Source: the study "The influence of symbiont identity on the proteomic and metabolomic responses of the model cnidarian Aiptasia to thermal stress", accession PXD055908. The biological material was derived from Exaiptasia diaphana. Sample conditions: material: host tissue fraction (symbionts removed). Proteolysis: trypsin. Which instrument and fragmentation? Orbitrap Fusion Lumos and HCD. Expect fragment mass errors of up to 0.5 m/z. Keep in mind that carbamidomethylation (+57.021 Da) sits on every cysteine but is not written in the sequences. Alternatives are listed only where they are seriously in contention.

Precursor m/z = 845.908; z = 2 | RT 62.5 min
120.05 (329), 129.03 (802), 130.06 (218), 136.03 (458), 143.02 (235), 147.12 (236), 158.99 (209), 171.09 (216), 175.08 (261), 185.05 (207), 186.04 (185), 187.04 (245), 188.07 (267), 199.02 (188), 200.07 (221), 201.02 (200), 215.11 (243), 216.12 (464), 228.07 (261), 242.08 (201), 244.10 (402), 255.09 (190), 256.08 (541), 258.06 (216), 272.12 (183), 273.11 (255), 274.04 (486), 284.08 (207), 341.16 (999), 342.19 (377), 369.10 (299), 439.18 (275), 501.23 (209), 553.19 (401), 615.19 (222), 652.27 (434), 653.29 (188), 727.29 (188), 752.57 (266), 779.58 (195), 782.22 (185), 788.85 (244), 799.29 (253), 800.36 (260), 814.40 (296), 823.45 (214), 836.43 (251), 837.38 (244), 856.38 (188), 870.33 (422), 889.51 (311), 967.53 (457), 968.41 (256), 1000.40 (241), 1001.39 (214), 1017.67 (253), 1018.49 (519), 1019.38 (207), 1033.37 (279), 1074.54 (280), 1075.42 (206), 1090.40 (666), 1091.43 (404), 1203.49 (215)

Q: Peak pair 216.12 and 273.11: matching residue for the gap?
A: The difference is 56.99, which corresponds to glycine (G), residue mass 57.02.

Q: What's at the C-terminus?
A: K = lysine.

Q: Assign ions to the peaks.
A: 147.12 [y_1 +K], 439.18 [y_3 +YE], 553.19 [y_4 +N], 652.27 [y_5 +V], 799.29 [y_6 +F], 870.33 [y_7 +A], 1033.37 [y_8 +Y], 1090.40 [y_9 +G], 1203.49 [y_10 +L], 788.85 [y_14++], 216.12 [b_2 +NT], 273.11 [b_3 +G], 129.03 [y_1-H2O], 258.06 [y_2-H2O], 782.22 [y_6-NH3], 199.02 [b_2-NH3], 255.09 [b_3-H2O], 256.08 [b_3-NH3], 188.07 [a_2], 120.05 [immonium F], 136.03 [immonium Y], 653.29 [y_5 isotope], 1091.43 [y_9 isotope]

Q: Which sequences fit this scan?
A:
1. NTGQSLGYAFVNYEK (prob. 99%)

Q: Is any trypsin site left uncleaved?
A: It has none.

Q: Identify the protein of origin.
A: RRM domain-containing protein (A0A913YBC9), residues 70 to 84.

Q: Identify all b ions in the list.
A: b2 and b3.

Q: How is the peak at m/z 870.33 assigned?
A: The peak at m/z 870.33 is y_7: the last 7 residues (AFVNYEK), charge 1+.